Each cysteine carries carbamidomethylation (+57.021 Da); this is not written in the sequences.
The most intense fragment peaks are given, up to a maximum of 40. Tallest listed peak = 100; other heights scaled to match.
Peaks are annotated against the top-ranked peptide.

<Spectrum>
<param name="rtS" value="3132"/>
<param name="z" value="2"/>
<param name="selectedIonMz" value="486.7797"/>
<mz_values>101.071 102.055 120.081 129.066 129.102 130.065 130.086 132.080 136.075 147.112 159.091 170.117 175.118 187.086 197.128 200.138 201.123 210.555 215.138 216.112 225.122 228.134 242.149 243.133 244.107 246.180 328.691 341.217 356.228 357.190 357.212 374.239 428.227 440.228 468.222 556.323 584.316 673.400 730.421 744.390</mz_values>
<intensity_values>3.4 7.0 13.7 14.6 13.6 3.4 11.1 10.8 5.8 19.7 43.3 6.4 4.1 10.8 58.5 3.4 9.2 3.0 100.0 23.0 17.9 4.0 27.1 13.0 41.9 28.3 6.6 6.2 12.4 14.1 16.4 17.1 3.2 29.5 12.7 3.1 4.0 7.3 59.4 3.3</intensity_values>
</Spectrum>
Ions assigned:
ion	m/z
y1 +K	147.112
y2 +V	246.180
y3 +Q	374.239
y5 +WL	673.400
y6 +G	730.421
b2 +EI	243.133
y1-H2O	129.102
y1-NH3	130.086
y3-H2O	356.228
y3-NH3	357.212
y5-NH3++	328.691
b2-H2O	225.122
b4-H2O	468.222
a1	102.055
a2	215.138
internal QV-CO	200.138
internal GW-CO	216.112
internal QV	228.134
internal LQ	242.149
internal GW	244.107
internal LQV	341.217
internal IGW	357.190
internal WLQ	428.227
immonium Q	101.071
immonium W	159.091
Sequence: EIGWLQVK
Reliability: near certain, 99%
Close rivals: none
Mods: none; Chemical formula: C46H73N11O12; Mass error: +0.9 ppm; Cleavages seen: 5 of 7; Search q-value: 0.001; From protein: Multiple C2 and transmembrane domain-containing protein 1-like isoform X1 (LOC116295532, A0A6P8HV89); Position in protein: 408-415; Observed mass: 971.545 Da; Residues the ladder does not order: E1-I2, W4-L5

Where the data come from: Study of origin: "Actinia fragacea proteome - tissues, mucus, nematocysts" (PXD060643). The sample was obtained from Actinia fragacea. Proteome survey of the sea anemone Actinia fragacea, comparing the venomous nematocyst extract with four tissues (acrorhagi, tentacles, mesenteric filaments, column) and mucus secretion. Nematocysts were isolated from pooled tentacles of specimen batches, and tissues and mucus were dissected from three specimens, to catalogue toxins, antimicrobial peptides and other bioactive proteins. Recorded for this sample: material: nematocysts; extract: SDT buffer protein extract, trypsin digest. Cleaved with trypsin. MS/MS acquired on Q Exactive HF.